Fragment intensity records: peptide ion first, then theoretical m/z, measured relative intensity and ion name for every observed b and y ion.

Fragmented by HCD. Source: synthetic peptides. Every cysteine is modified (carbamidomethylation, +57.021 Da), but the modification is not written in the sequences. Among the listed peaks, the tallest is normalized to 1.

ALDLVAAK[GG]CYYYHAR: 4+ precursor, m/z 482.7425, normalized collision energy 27
175.119;0.060 [y1]
185.128;0.180 [b2]
246.156;0.070 [y2]
300.155;0.100 [b3]
383.215;0.110 [y3]
413.239;0.040 [b4]
436.706;0.020 [y6^2]
449.208;0.060 [y9^3]
472.887;0.080 [y10^3]
505.910;0.110 [y11^3]
512.308;0.020 [b5]
516.721;0.090 [y7^2]
546.278;0.180 [y4]
581.947;0.060 [y13^3]
637.790;0.250 [y8^2]
673.309;0.340 [y9^2]
708.828;1.000 [y10^2]
709.342;0.770 [y5]
758.362;0.480 [y11^2]
814.904;0.040 [y12^2]
872.405;0.160 [y6]
1032.436;0.160 [y7]
1274.573;0.020 [y8]

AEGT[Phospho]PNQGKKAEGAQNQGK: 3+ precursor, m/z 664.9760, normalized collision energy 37
147.113;0.110 [y1]
201.087;0.840 [b2]
204.134;0.260 [y2]
258.108;0.120 [b3]
332.193;0.170 [y3]
446.236;0.250 [y4]
515.767;0.130 [y10^2]
574.294;0.110 [y5]
579.815;0.040 [y11^2]
608.326;0.200 [y12^2]
645.331;0.120 [y6]
672.355;0.130 [y13^2]
702.353;0.550 [y7]
729.376;0.210 [y14^2]
777.903;1.000 [y15^2]
831.396;0.400 [y8]
902.433;0.510 [y9]
1030.528;0.250 [y10]
1215.644;0.090 [y12]

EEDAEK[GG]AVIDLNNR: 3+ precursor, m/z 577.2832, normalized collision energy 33
175.119;0.060 [y1]
259.092;0.050 [b2]
289.162;0.030 [y2]
372.704;0.020 [y6^2]
374.119;0.020 [b3]
403.205;0.190 [y3]
445.157;0.020 [b4]
516.289;0.550 [y4]
574.199;0.030 [b5]
578.825;0.020 [y9^2]
631.316;1.000 [y5]
736.379;0.020 [y12^2]
744.400;0.900 [y6]
816.337;0.010 [b6]
843.468;0.220 [y7]
887.374;0.050 [b7]
914.505;0.160 [y8]
986.443;0.030 [b8]

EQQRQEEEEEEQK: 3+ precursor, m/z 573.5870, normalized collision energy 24
147.113;0.150 [y1]
258.108;0.180 [b2]
271.638;0.020 [b4^2]
275.171;0.170 [y2]
331.653;0.050 [y5^2]
335.667;0.030 [b5^2]
396.175;0.100 [y6^2]
400.188;0.070 [b6^2]
404.214;0.170 [y3]
460.696;0.070 [y7^2]
464.710;0.120 [b7^2]
529.231;0.060 [b8^2]
533.257;0.400 [y4]
542.268;0.070 [b4]
593.752;0.030 [b9^2]
662.299;0.710 [y5]
667.297;0.740 [y10^2]
731.326;1.000 [y11^2]
791.342;0.920 [y6]
795.356;0.020 [y12^2]
920.384;0.580 [y7]
1049.427;0.120 [y8]
1177.485;0.020 [y9]

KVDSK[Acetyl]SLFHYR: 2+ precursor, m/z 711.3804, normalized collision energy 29
175.119;0.330 [y1]
338.182;0.350 [y2]
343.198;0.140 [b3]
475.241;0.110 [y3]
540.285;0.090 [y8^2]
597.799;0.450 [y9^2]
622.310;0.290 [y4]
647.333;0.700 [y10^2]
735.394;0.110 [y5]
822.426;0.570 [y6]
992.531;0.140 [y7]
1079.563;0.580 [y8]
1194.590;1.000 [y9]
1293.659;0.480 [y10]

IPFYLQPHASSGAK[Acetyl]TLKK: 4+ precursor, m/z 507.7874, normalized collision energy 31
147.113;0.130 [y1]
211.144;0.100 [b2]
245.173;0.030 [y4^2]
275.208;0.080 [y2]
330.226;0.050 [y5^2]
358.213;0.010 [b3]
388.292;0.060 [y3]
394.255;0.010 [y7^2]
422.910;0.090 [y12^3]
437.771;0.040 [y8^2]
481.287;0.050 [y9^2]
489.340;0.180 [y4]
503.291;0.030 [y14^3]
516.806;0.100 [y10^2]
521.276;0.090 [b4]
557.646;0.230 [y15^3]
585.336;0.200 [y11^2]
606.668;0.130 [y16^3]
633.862;1.000 [y12^2]
634.360;0.490 [b5]
639.019;0.370 [y17^3]
659.445;0.080 [y5]
697.891;0.170 [y13^2]
754.433;0.470 [y14^2]
762.419;0.020 [b6]
787.504;0.050 [y7]
835.965;0.390 [y15^2]
874.536;0.070 [y8]
909.499;0.170 [y16^2]
961.568;0.120 [y9]
1032.605;0.130 [y10]
1169.664;0.020 [y11]
1266.716;0.080 [y12]

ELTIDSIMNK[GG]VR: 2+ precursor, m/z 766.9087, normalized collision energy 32
175.119;0.140 [y1]
243.134;0.160 [b2]
274.187;0.090 [y2]
344.182;0.160 [b3]
516.325;0.060 [y3]
595.322;0.040 [y9^2]
630.368;0.200 [y4]
659.325;0.040 [b6]
761.409;0.590 [y5]
874.493;0.230 [y6]
961.525;0.510 [y7]
1076.552;1.000 [y8]
1189.636;0.290 [y9]
1290.683;0.200 [y10]

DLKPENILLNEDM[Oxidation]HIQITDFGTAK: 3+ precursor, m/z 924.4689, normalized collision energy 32
147.113;0.250 [y1]
218.150;0.214 [y2]
229.118;0.161 [b2]
319.198;0.125 [y3]
376.219;0.322 [y4]
523.287;1.000 [y5]
583.309;0.107 [b5]
615.828;0.107 [y11^2]
638.314;0.196 [y6]
689.345;0.196 [y12^2]
739.362;0.482 [y7]
810.436;0.143 [b7]
839.909;0.125 [b14^2]
852.446;0.357 [y8]
868.401;0.179 [y15^2]
896.451;0.071 [b15^2]
923.520;0.125 [b8]
980.505;0.625 [y9]
981.485;0.428 [y17^2]
1093.589;0.482 [y10]
1095.049;0.071 [y19^2]
1125.060;0.089 [b19^2]
1159.570;0.125 [y20^2]
1208.097;0.571 [y21^2]
1230.648;0.250 [y11]
1377.683;0.107 [y12]
1492.710;0.054 [y13]
1621.753;0.054 [y14]
1735.796;0.107 [y15]

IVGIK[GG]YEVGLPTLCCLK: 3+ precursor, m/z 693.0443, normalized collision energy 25
147.113;0.060 [y1]
213.160;0.190 [b2]
270.181;0.060 [b3]
383.265;0.030 [b4]
446.225;0.800 [y7^2]
502.767;0.030 [y8^2]
537.303;0.050 [b9^2]
580.258;0.050 [y4]
593.845;0.030 [b10^2]
692.895;0.710 [b12^2]
794.390;0.100 [y6]
847.934;0.090 [y13^2]
891.443;1.000 [y7]
917.509;0.080 [b7]
932.987;0.250 [y15^2]
982.521;0.070 [y16^2]
1004.527;0.030 [y8]
1016.578;0.050 [b8]
1061.548;0.140 [y9]
1073.599;0.200 [b9]
1160.617;0.060 [y10]
1186.683;0.170 [b10]
1452.723;0.030 [y12]